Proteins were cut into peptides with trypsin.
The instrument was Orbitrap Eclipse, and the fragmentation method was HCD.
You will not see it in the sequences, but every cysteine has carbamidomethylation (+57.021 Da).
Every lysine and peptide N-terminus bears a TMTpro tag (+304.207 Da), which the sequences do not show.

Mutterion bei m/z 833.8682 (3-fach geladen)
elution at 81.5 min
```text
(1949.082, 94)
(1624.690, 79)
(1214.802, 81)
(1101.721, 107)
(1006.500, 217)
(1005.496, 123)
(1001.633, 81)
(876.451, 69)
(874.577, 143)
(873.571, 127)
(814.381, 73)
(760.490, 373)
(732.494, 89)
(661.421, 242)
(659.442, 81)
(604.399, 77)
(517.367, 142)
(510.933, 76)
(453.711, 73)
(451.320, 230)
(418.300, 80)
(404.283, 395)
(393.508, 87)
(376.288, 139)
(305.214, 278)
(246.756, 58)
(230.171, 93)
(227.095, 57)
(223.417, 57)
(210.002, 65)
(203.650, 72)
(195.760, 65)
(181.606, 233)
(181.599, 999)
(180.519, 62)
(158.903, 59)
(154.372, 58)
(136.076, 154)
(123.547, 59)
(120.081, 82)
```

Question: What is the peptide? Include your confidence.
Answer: VISGVLQLGNIAFKK 99%

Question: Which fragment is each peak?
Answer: {"immonium F": 120.081, "whole tag": 305.214, "a1+": 376.288, "b1+": 404.283, "y1+": 451.320, "b2+": 517.367, "b3+": 604.399, "b4+": 661.421, "a5+": 732.494, "b5+": 760.490, "b6+": 873.571, "b7+": 1001.633, "y4+": 1101.721, "y5+": 1214.802}

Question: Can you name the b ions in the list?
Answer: b1, b2, b3, b4, b5, b6 and b7.

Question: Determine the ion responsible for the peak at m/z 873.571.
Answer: Peak m/z 873.571 -> b6+: the first 6 residues (VISGVL), charge 1+.

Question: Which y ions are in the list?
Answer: y1, y4 and y5.